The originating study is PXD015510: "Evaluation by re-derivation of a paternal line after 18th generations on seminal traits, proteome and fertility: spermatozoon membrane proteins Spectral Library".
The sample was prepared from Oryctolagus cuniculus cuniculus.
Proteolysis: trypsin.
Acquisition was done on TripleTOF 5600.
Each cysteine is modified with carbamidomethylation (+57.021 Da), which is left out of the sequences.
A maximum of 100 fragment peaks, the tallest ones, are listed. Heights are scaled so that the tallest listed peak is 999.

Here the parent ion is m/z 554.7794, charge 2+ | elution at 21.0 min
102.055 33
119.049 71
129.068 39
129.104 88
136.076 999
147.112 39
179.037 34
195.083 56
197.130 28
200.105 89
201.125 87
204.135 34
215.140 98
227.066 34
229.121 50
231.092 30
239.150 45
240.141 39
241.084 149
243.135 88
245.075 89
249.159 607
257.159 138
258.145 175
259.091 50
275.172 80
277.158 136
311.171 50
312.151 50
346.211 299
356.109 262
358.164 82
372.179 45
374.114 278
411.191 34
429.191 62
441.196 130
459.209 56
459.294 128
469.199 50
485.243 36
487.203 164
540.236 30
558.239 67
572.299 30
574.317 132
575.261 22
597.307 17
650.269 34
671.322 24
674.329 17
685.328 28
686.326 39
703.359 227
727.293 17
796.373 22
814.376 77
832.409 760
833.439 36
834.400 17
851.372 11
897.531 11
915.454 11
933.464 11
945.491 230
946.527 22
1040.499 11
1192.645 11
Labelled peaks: {"immonium E": 102.055, "y1-H2O": 129.104, "immonium Y": 136.076, "y1": 147.112, "internal-AQ": 200.105, "internal-DI-CO": 201.125, "internal-LE-CO": 215.140, "internal-DI": 229.121, "internal-LE": 243.135, "a2": 249.159, "y2-H2O": 257.159, "y2-NH3": 258.145, "y2": 275.172, "b2": 277.158, "y3": 346.211, "internal-EDI": 358.164, "internal-LEE": 372.179, "y4": 459.294, "internal-LEED": 487.203, "y5": 574.317, "b5": 650.269, "y6-NH3": 686.326, "y6": 703.359, "y7": 832.409, "b7": 834.400, "y8": 945.491}
Interpretation: YLEEDIAQK
P(correct): 99%
Formula: C49H77N11O18 | Calculated mass: 1107.5448 Da | Share of listed intensity explained: 69% | Backbone bonds with an ion: 8 of 8 | Protein match: Membrane spanning 4-domains A14 (MS4A14, G1T3K6) | Order taken from the database: none